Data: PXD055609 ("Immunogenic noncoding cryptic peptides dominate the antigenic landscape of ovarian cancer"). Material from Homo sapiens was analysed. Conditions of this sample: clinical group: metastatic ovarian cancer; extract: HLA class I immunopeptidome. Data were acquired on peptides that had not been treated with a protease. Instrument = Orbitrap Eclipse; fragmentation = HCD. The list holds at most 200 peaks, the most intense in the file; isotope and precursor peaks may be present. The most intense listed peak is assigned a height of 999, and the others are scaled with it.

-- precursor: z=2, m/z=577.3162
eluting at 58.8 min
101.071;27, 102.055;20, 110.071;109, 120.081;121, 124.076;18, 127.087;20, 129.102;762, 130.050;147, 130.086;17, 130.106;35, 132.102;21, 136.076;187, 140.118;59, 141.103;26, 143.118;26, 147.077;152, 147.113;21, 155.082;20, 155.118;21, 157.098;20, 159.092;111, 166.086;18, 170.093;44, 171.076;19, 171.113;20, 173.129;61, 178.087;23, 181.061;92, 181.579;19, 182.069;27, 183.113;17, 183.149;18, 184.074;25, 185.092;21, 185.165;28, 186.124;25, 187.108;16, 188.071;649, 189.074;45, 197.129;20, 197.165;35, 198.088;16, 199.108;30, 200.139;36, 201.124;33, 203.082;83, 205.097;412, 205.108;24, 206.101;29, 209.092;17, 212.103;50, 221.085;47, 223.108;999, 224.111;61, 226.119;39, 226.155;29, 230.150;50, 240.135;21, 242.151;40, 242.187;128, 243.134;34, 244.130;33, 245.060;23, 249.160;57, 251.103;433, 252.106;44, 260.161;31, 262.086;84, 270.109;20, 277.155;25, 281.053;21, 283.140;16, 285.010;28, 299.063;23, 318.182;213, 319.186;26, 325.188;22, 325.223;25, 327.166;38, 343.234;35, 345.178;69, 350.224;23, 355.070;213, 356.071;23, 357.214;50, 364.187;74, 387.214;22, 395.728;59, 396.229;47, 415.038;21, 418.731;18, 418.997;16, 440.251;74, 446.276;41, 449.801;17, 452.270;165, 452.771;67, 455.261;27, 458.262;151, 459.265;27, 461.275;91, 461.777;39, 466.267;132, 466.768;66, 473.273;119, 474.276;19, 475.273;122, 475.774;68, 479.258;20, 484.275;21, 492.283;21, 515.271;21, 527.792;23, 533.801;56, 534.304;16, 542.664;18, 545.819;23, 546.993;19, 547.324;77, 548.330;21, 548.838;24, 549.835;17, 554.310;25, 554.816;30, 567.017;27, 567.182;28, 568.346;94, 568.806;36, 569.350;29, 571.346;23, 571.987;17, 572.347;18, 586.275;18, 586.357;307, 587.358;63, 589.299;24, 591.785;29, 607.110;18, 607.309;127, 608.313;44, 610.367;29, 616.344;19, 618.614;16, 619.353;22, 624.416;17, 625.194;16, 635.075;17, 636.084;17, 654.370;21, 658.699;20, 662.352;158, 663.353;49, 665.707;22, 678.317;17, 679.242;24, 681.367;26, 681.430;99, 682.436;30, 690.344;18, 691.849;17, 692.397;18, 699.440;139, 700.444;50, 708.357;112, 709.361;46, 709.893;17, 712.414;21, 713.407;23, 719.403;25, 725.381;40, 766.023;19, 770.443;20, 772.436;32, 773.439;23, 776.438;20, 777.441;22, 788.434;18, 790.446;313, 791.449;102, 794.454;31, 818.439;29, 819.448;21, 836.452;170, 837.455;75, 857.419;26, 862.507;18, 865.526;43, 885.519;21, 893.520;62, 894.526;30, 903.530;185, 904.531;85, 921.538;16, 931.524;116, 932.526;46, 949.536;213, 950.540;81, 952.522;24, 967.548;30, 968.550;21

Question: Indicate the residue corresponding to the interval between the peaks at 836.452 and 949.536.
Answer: Measured gap 113.084 versus residue mass 113.084: a match to leucine or isoleucine (L/I).

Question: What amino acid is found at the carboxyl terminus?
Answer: Tryptophan, i.e. W.

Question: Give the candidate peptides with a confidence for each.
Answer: SYLKDTKLW
How sure: almost certain

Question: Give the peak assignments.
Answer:
immonium Y 136.076
immonium W 159.092
y1 205.097
y1 iso1 206.101
a2 223.108
a2 iso1 224.111
internal TK 230.150
internal LK 242.187
internal KD 244.130
internal YL-CO 249.160
b2 251.103
b2 iso1 252.106
internal YL 277.155
y2 318.182
y2 iso1 319.186
internal TKL-H2O 325.223
internal KDT-H2O 327.166
internal TKL 343.234
internal KDT 345.178
internal LKD 357.214
b3 364.187
y6-NH3 2+ 387.214
y6 2+ 395.728
y6 2+ iso1 396.229
b7 2+ 418.731
y3 446.276
y7 2+ 452.270
y7 2+ iso1 452.771
internal LKDT 458.262
internal LKDT iso1 459.265
b8-H2O 2+ 466.267
b8-H2O 2+ iso1 466.768
internal KDTK 473.273
internal KDTK iso1 474.276
b8 2+ 475.273
b8 2+ iso1 475.774
b4 492.283
y8 2+ 533.801
y8 2+ iso1 534.304
y4 547.324
y4 iso1 548.330
precursor-NH3 2+ 568.806
b5-H2O 589.299
b5 607.309
b5 iso1 608.313
y5 662.352
y5 iso1 663.353
b6-H2O 690.344
b6 708.357
b6 iso1 709.361
y6-H2O 772.436
y6-H2O iso1 773.439
y6 790.446
y6 iso1 791.449
b7-H2O 818.439
b7-H2O iso1 819.448
b7 836.452
b7 iso1 837.455
y7-H2O 885.519
y7 903.530
y7 iso1 904.531
a8 921.538
b8-H2O 931.524
b8-H2O iso1 932.526
b8 949.536
b8 iso1 950.540

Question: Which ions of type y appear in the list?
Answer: y1, y2, y3, y4, y5, y6, y7 and y8.